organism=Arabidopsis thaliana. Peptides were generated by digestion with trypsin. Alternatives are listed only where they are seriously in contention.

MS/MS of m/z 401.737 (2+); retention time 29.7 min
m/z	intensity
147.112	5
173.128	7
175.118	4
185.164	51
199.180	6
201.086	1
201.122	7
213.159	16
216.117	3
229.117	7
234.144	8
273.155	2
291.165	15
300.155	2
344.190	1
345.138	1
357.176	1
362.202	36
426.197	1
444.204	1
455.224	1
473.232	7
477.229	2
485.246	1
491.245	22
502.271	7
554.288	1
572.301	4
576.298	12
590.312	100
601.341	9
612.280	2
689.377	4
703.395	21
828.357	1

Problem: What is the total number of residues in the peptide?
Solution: 8 residues in total.

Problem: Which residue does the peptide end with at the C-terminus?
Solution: The residue is lysine (K).

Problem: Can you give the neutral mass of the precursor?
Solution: The neutral mass is 801.459 Da, from (m/z − 1.00728) × 2.

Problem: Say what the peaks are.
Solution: 147.112 = y1 +K; 234.144 = y2 +S; 291.165 = y3 +G; 362.202 = y4 +A; 491.245 = y5 +E; 590.312 = y6 +V; 703.395 = y7 +I; 213.159 = b2 +VI; 273.155 = y3-H2O; 344.190 = y4-H2O; 473.232 = y5-H2O; 572.301 = y6-H2O; 185.164 = a2; 201.086 = internal-EA; 201.122 = internal-VE-CO; 229.117 = internal-VE; 300.155 = internal-VEA; 345.138 = internal-EAGS; 357.176 = internal-VEAG

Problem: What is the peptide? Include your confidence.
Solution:
1. VIVEAGSK: very strong

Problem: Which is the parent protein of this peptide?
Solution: Sucrose nonfermenting 4-like protein (SNF4, Q944A6), residues 462 to 469 (shared; other genes: 2).

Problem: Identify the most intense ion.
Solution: m/z 590.312, ion y6, the last 6 residues (VEAGSK), charge 1+.